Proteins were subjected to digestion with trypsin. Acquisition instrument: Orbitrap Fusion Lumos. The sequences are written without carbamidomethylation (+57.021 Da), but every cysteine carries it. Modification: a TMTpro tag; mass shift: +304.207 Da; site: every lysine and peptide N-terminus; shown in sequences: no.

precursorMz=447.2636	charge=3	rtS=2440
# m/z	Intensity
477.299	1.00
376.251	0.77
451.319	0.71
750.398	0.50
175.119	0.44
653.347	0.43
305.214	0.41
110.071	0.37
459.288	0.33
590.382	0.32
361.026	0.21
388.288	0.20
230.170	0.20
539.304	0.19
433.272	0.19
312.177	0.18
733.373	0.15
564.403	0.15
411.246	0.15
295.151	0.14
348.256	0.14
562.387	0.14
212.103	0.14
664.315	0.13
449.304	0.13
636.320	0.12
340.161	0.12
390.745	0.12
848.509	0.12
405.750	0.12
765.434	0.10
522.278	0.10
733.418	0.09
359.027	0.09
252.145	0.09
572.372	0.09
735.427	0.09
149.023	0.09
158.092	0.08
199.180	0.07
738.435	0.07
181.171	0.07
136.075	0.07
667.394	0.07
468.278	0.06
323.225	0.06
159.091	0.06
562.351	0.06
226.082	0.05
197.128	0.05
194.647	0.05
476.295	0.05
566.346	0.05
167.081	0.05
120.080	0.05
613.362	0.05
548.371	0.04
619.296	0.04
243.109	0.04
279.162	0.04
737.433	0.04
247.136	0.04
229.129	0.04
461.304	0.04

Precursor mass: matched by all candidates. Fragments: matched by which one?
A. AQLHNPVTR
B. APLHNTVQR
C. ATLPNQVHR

Answer C: ATLPNQVHR.

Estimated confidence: 99%
What each peak is:
mz,ion
175.119,y(1) +R
312.177,y(2) +H
411.246,y(3) +V
539.304,y(4) +Q
653.347,y(5) +N
750.398,y(6) +P
376.251,b(1) +A
477.299,b(2) +T
590.382,b(3) +L
158.092,y(1)-17
295.151,y(2)-17
522.278,y(4)-17
636.320,y(5)-17
733.373,y(6)-17
459.288,b(2)-18
572.372,b(3)-18
348.256,a(1)
449.304,a(2)
562.387,a(3)
212.103,internal PN
243.109,internal NQ
340.161,internal PNQ
110.071,H immonium
305.214,tag ion